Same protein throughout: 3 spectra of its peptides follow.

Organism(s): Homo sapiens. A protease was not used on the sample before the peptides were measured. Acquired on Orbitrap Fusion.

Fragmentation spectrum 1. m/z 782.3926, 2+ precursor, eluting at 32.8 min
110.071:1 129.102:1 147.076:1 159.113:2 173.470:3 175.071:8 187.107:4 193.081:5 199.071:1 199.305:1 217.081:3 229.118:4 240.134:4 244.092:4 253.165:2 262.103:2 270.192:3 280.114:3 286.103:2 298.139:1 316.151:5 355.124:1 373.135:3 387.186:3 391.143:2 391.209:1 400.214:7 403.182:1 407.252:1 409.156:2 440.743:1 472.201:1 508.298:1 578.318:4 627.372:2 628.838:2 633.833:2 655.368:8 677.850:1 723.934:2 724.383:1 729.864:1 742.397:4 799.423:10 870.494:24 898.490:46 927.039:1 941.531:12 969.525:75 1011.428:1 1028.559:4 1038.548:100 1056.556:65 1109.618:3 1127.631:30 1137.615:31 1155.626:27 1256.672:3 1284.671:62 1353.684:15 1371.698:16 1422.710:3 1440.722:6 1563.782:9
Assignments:
193.08	y2
280.11	y3
409.16	y4
270.19	b2
407.25	b3
508.30	b4
655.37	b5
742.40	b6
799.42	b7
400.21	b7++
898.49	b8
969.53	b9
1056.56	b10
1155.63	b11
578.32	b11++
1284.67	b12
1371.70	b13
729.86	b14++
175.07	y2-H2O
262.10	y3-H2O
391.14	y4-H2O
253.17	b2-NH3
724.38	b6-H2O
391.21	b7-H2O++
440.74	b8-H2O++
1038.55	b10-H2O
1137.62	b11-H2O
633.83	b12-H2O++
1353.68	b13-H2O
1440.72	b14-H2O
627.37	a5
870.49	a8
941.53	a9
1028.56	a10
1127.63	a11
1256.67	a12
1563.78	precursor
159.11	int(SV-CO)
187.11	int(SV)
199.07	int(ES-H2O)
217.08	int(ES)
229.12	int(VE)
298.14	int(SVE-H2O)
316.15	int(SVE)
387.19	int(ASVE)
403.18	int(SVES)
110.07	immonium H
Plausible peptides:
* LRHTFSGVASVESSS, probability 99%

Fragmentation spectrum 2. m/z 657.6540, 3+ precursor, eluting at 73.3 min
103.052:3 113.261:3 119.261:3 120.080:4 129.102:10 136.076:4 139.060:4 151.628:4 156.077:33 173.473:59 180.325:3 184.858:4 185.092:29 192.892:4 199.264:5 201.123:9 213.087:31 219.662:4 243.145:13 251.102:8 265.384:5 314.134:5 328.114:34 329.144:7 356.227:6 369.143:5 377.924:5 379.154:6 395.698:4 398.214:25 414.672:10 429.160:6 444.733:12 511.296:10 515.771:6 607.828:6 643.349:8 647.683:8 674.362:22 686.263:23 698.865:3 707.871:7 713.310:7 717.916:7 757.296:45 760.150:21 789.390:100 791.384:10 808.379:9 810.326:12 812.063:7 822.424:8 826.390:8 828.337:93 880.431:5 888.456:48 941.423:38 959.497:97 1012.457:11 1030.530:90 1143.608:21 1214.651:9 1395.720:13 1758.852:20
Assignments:
156.08	y1
398.21	y3
511.30	y4
674.36	y5
789.39	y6
888.46	y7
444.73	y7++
959.50	y8
1030.53	y9
515.77	y9++
1143.61	y10
1214.65	y11
607.83	y11++
643.35	y12++
822.42	y15++
1758.85	y16
213.09	b2
328.11	b3
429.16	b4
686.26	b6
757.30	b7
828.34	b8
941.42	b9
1012.46	b10
698.87	y13-NH3++
810.33	b8-H2O
185.09	a2
243.15	int(NK)
314.13	int(PDT)
329.14	int(EQA)
356.23	int(INK)
136.08	immonium Y
Plausible peptides:
* DPDTEQAALAAVDYINKH, probability 90%
* PDDTEQAALAAVDYINKH, probability 10%

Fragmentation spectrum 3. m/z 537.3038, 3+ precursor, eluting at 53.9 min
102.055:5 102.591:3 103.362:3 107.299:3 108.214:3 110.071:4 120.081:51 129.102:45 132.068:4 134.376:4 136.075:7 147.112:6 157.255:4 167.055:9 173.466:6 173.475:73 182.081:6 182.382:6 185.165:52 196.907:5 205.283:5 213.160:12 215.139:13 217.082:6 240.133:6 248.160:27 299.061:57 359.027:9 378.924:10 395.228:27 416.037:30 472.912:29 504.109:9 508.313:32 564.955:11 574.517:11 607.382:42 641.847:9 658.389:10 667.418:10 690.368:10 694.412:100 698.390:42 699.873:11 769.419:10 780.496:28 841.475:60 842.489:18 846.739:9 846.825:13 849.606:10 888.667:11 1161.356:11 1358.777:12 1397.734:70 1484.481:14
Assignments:
147.11	y1
248.16	y2
395.23	y3
508.31	y4
607.38	y5
694.41	y6
841.48	y7
1397.73	y12
213.16	b2
769.42	b7
129.10	y1-H2O
690.37	y12-H2O++
185.17	a2
120.08	immonium F
Plausible peptides:
* VLKQDGQFSVLFTK, probability 99%

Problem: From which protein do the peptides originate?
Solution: Alpha-2-HS-glycoprotein (AHSG, P12763, Bos taurus).

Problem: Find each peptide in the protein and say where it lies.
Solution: DPDTEQAALAAVDYINKH (34-51), VLKQDGQFSVLFTK (118-131), LRHTFSGVASVESSS (311-325).

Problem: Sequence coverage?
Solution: 13% coverage, from 47 of 359 residues.